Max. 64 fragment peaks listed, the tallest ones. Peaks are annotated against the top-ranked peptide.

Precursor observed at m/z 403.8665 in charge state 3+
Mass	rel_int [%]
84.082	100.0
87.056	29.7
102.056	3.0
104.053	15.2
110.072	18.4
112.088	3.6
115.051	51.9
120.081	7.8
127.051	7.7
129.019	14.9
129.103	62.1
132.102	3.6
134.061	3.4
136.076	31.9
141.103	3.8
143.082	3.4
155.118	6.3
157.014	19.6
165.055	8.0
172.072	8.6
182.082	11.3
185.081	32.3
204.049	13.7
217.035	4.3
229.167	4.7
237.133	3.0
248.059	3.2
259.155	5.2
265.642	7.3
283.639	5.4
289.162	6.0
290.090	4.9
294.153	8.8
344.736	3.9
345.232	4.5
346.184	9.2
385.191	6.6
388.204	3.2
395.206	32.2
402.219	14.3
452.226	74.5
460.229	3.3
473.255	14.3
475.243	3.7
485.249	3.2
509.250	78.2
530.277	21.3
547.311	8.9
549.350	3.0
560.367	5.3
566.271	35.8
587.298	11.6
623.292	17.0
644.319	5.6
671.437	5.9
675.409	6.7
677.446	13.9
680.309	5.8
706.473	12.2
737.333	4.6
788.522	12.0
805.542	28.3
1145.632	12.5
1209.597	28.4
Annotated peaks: {"immonium K-NH3": 84.082, "internal GG-CO": 87.056, "immonium M": 104.053, "immonium R-NH3": 112.088, "internal GG": 115.051, "immonium Y": 136.076, "internal AA": 143.082, "internal GGG": 172.072, "y1": 182.082, "b5^2": 237.133, "b6^2": 265.642, "y6^2": 283.639, "b7^2": 294.153, "b4-NH3": 385.191, "y3": 395.206, "b4": 402.219, "y4": 452.226, "b5": 473.255, "y5": 509.250, "b6": 530.277, "y6": 566.271, "b7": 587.298, "y7": 623.292, "b8": 644.319, "y8": 680.309, "y9": 737.333}
Proposed sequence: KMAAAGGGGGGGRY
Conf.: secure
Chemical formula: C49H80N18O16S
Share of listed intensity explained: 60%
Bond coverage: 9 of 13
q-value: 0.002

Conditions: The sample was prepared from Homo sapiens. Experimental condition: extract: MHC class I immunoprecipitated peptides. Note that the peptides were measured with no protease digestion. The instrument used was orbitrap.